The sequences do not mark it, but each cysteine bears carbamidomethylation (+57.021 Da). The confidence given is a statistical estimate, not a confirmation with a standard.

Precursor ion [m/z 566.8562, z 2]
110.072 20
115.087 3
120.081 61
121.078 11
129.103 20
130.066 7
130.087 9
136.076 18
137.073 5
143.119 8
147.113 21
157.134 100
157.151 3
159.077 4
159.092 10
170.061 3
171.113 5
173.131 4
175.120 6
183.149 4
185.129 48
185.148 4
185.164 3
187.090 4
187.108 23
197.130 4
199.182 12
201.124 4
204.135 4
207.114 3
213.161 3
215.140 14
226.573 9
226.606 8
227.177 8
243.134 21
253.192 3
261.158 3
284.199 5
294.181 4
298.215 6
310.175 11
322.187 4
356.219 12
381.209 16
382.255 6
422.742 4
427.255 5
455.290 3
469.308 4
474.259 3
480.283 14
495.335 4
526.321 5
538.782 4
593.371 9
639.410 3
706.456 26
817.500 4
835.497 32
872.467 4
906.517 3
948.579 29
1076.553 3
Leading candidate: ALLELLVAYK
Probability: 0.99
Precursor error: +6.6 ppm | Explained intensity: 63% | Bonds covered: 8 of 9 | Measured neutral mass: 1131.698 Da | Order not fixed by the main ion series: A1-L2
Explained peaks: 147.113 -> y1, 310.175 -> y2, 381.209 -> y3, 480.283 -> y4, 593.371 -> y5, 706.456 -> y6, 835.497 -> y7, 948.579 -> y8, 185.129 -> b2, 298.215 -> b3, 427.255 -> b4, 129.103 -> y1-H2O, 130.087 -> y1-NH3, 157.134 -> a2, 143.119 -> internal VA-CO, 171.113 -> internal VA, 185.164 -> internal LV-CO, 199.182 -> internal LL-CO, 213.161 -> internal LV, 215.140 -> internal LE-CO, 227.177 -> internal LL, 243.134 -> internal LE, 284.199 -> internal LVA, 356.219 -> internal LLE, 455.290 -> internal ELLV, 136.076 -> imm(Y)

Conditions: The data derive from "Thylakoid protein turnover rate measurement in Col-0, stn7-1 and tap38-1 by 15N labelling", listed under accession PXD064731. The sample comes from Arabidopsis thaliana. Sample conditions: strain: Col-0; genotype: wild type; treatment: 15N metabolic labelling. For digestion, trypsin was used. How were the spectra acquired? On Orbitrap Exploris 240, using HCD.